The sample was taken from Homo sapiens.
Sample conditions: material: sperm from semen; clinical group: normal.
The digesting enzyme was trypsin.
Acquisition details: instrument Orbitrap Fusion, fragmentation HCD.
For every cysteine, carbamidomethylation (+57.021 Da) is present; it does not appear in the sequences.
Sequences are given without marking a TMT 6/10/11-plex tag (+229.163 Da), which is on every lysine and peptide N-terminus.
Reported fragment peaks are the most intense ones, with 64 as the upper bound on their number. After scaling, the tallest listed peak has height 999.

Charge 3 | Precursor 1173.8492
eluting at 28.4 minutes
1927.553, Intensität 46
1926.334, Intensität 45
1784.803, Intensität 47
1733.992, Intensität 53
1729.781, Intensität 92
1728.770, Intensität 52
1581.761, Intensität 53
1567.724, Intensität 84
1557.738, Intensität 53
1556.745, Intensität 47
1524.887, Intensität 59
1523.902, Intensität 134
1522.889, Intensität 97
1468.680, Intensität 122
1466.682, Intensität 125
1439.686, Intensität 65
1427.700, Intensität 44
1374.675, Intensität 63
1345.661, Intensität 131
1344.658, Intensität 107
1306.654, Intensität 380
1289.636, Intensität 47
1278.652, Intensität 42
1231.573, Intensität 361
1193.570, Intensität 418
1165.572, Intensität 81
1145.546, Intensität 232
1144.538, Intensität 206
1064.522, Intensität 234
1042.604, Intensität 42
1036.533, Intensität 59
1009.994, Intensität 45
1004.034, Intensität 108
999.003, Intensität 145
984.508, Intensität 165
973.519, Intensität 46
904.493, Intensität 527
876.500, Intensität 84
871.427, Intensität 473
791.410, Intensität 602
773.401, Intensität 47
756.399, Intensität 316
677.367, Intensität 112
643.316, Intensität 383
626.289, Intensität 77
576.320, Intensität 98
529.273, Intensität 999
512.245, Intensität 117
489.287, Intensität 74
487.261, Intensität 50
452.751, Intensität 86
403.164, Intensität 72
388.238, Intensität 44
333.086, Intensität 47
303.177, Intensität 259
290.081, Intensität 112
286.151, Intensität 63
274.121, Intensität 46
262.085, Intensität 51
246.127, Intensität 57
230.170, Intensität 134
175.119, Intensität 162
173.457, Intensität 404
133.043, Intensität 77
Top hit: ASTSTNICELCTCGDEM[Oxidation]LSCIDLNPEQR
Certainty: high
Competing matches: none found
Modified residues: oxidation on M17
Molecular formula: C136[13C]4H232N39[15N]O55S5
Calculated monoisotopic mass: 3518.5295 Da
Explained intensity: 81%
Backbone bonds with an ion: 21 of 27
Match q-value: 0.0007
Measured neutral mass: 3518.526 Da
Residues the ladder does not order: A1-S2, C13-M17, P25-E26
Annotated peaks: C(cam) immonium (133.043), y1 (175.119), tag ion (230.170), internal IC-CO (246.127), internal CT (262.085), internal IC (274.121), y2-NH3 (286.151), internal CE (290.081), y2 (303.177), internal CGD (333.086), b2 (388.238), internal ICE (403.164), b3 (489.287), y4-NH3 (512.245), y4 (529.273), b4 (576.320), y5-NH3 (626.289), y5 (643.316), b5 (677.367), y6 (756.399), b6-H2O (773.401), b6 (791.410), y7 (871.427), a7 (876.500), b7 (904.493), y8 (984.508), a8 (1036.533), b8 (1064.522), y9 (1144.538), y9 iso1 (1145.546), a9 (1165.572), b9 (1193.570), y10 (1231.573), a10 (1278.652), b10-NH3 (1289.636), b10 (1306.654), y11 (1344.658), y11 iso1 (1345.661), y12-CH4SO (1427.700), b11 (1466.682), y13-CH4SO (1556.745), y13-CH4SO iso1 (1557.738), b12 (1567.724)